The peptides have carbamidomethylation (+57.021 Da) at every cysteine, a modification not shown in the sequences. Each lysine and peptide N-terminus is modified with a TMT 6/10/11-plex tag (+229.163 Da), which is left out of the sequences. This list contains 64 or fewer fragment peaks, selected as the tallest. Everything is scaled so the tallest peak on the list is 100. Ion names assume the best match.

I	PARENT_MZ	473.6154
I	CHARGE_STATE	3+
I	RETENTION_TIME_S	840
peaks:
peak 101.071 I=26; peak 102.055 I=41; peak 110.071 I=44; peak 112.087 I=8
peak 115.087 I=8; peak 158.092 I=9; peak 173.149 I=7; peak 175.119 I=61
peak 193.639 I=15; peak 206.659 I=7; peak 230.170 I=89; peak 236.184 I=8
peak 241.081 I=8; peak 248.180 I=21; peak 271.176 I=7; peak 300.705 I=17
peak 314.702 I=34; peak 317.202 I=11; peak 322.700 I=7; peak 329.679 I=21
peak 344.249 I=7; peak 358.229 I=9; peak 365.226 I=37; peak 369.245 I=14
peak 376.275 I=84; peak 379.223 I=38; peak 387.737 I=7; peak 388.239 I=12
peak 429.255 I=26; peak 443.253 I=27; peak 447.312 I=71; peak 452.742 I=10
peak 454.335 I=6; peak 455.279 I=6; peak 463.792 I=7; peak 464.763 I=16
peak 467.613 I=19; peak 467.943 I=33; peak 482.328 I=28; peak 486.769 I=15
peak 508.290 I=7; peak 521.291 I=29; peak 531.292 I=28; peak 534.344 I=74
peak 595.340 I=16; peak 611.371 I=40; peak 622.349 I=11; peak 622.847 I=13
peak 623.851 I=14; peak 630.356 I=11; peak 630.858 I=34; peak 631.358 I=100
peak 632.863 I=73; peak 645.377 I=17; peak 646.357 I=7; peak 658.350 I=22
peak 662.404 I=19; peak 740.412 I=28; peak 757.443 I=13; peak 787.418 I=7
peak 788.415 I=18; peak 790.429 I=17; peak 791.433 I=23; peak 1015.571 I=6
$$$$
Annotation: 101.07 immonium Q | 102.06 immonium E | 230.17 tag ion | 317.20 b1 | 376.28 y1 | 447.31 y2 | 467.61 p-18(3+) | 467.94 p-17(3+) | 486.77 y7-17(2+)
Best candidate: SLLEGQDAK (80%)
Precursor neutral mass: 1417.824 Da

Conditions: This one is from Eriocheir sinensis. Recorded for this sample: material: androgenic gland. Digest: trypsin. Data were collected with HCD fragmentation on Q Exactive HF.